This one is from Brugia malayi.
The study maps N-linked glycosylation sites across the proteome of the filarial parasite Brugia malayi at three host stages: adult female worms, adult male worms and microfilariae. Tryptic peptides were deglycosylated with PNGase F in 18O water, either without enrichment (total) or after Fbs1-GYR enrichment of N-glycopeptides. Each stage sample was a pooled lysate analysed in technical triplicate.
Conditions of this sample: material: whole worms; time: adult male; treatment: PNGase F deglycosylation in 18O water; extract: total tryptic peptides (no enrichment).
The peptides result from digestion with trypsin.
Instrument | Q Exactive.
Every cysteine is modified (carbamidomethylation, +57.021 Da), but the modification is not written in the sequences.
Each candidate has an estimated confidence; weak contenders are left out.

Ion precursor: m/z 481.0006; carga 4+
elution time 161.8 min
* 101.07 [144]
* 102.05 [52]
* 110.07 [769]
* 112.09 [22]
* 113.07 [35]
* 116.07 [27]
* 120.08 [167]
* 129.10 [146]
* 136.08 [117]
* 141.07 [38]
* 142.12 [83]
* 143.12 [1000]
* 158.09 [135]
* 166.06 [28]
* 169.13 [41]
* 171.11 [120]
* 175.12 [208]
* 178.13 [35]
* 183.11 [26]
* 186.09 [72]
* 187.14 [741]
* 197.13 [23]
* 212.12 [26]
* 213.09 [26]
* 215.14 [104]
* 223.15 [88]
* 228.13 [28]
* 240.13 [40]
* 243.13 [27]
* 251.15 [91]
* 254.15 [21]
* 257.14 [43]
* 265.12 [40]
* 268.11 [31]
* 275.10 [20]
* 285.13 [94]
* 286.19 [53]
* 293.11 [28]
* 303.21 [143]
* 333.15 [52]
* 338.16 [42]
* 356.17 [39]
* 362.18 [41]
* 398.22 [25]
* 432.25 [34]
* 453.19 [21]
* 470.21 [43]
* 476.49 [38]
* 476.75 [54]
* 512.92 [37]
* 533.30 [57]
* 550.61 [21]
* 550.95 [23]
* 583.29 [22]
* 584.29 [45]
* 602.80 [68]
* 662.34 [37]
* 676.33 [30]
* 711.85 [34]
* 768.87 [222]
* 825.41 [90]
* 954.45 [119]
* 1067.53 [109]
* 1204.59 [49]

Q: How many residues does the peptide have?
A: Number of residues: 16.

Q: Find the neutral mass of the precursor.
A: Applying (m/z − 1.00728) × 4 yields 1919.973 Da.

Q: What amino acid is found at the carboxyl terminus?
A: Arginine, symbol R.

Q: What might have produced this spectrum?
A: GITINAFHLEYETEKR
Estimated confidence: very strong, 99%

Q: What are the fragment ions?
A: 175.12: y1; 303.21: y2; 432.25: y3; 533.30: y4; 662.34: y5; 825.41: y6; 954.45: y7; 1067.53: y8; 1204.59: y9; 602.80: y9^2+; 676.33: y10^2+; 711.85: y11^2+; 768.87: y12^2+; 512.92: y12^3+; 550.61: y13^3+; 584.29: y14^3+; 171.11: b2; 158.09: y1-NH3; 286.19: y2-NH3; 254.15: b3-H2O; 143.12: a2; 476.49: precursor-H2O^4+; 476.75: precursor-NH3^4+; 186.09: int NA; 187.14: int IT-CO; 197.13: int IT-H2O; 215.14: int IT; 223.15: int HL-CO; 228.13: int IN; 243.13: int LE; 251.15: int HL; 257.14: int FH-CO; 265.12: int EY-CO; 275.10: int EY-H2O; 285.13: int FH; 293.11: int EY; 333.15: int NAF; 356.17: int AFH; 398.22: int FHL; 470.21: int NAFH; 102.05: immonium E; 110.07: immonium H; 112.09: immonium R-NH3; 120.08: immonium F; 136.08: immonium Y; 550.95: y13^3+ isotope

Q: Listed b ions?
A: b2.